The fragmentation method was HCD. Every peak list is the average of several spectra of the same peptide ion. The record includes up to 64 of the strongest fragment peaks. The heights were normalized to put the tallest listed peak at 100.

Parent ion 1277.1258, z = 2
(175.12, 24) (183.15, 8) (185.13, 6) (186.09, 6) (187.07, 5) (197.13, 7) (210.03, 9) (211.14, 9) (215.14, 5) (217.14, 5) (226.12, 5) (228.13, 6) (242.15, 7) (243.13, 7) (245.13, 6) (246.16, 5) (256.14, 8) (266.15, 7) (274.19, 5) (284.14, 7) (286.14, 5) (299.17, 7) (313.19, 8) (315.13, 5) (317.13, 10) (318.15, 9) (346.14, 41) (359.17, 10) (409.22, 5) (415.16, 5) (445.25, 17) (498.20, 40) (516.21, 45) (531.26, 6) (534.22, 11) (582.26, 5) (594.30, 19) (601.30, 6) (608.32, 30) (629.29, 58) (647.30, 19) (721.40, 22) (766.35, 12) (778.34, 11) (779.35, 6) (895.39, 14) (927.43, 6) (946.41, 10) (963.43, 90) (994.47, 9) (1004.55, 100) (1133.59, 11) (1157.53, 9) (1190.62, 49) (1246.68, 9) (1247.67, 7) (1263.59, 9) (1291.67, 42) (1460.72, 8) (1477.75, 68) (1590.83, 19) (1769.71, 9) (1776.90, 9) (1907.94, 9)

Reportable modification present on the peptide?
Yes. Mods: cyclisation to pyroglutamate on E1.

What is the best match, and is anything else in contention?
E(pyro)YASTIMNAIWTGEPSVIYGNVR (0.99)

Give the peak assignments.
175.12 (y1), 274.19 (y2), 445.25 (y4), 608.32 (y5), 721.40 (y6), 1004.55 (y9), 1133.59 (y10), 1190.62 (y11), 1291.67 (y12), 1477.75 (y13), 1590.83 (y14), 346.14 (b3), 534.22 (b5), 647.30 (b6), 778.34 (b7), 963.43 (b9), 1460.72 (y13-17), 415.16 (b4-18), 516.21 (b5-18), 629.29 (b6-18), 946.41 (b9-17), 318.15 (a3), 185.13 (int. AI), 186.09 (int. NA), 187.07 (int. GE), 197.13 (int. TI-18), 215.14 (int. TI), 217.14 (int. IM-28), 245.13 (int. IM), 299.17 (int. NAI), 317.13 (int. MNA), 359.17 (int. IMN), 779.35 (b7 13C)

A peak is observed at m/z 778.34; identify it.
m/z 778.34 is identified as b7, representing the first 7 residues (EYASTIM), charge 1+.